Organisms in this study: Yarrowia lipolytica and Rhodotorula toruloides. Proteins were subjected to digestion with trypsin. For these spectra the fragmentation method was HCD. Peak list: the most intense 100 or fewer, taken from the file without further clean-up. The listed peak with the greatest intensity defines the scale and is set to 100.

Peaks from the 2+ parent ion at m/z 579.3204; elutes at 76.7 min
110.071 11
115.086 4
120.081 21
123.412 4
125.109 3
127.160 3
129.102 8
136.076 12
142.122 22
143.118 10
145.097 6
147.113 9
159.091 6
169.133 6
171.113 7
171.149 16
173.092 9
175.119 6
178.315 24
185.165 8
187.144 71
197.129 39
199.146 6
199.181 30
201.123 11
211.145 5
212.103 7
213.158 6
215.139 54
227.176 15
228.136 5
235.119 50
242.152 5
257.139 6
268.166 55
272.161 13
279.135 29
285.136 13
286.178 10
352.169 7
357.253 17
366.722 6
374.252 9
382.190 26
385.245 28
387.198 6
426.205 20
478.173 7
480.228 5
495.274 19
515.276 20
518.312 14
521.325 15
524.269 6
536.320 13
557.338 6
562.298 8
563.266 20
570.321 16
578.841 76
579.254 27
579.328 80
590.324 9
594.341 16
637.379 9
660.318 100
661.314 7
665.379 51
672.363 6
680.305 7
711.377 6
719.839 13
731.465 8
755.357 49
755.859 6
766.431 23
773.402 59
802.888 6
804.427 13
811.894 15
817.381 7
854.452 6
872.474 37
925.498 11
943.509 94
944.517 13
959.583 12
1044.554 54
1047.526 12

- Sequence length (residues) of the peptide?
  Number of residues: 10.

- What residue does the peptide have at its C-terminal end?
  Y = tyrosine.

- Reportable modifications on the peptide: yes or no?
  Negative.

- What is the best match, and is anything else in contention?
  ITAVLPHFPY (0.99)

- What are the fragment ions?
  y2 279.135 | y3 426.205 | y4 563.266 | y5 660.318 | y6 773.402 | y6^2+ 387.198 | y7 872.474 | y8 943.509 | y9 1044.554 | b2 215.139 | b3 286.178 | b4 385.245 | b7^2+ 366.722 | b2-H2O 197.129 | b3-H2O 268.166 | a2 187.144 | a4 357.253 | precursor-H2O^2+ 570.321 | precursor^2+ 579.328 | internal AV-CO 143.118 | internal TA-CO 145.097 | internal AV 171.113 | internal TA 173.092 | internal LP 211.145 | internal PH 235.119 | internal HF-CO 257.139 | internal TAV 272.161 | internal HF 285.136 | internal PHF 382.190 | internal LPHF 495.274 | imm(H) 110.071 | imm(F) 120.081 | imm(Y) 136.076 | y8 13C 944.517

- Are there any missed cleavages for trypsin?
  Zero missed sites.

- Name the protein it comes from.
  ribose-phosphate diphosphokinase (Rt10032_c14g5342, A0A511KN46, Rhodotorula toruloides), residues 104 to 113 (shared; other genes: 2).

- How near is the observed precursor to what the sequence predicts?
  Compared with the calculated m/z (579.3213), the error amounts to -1.6 ppm.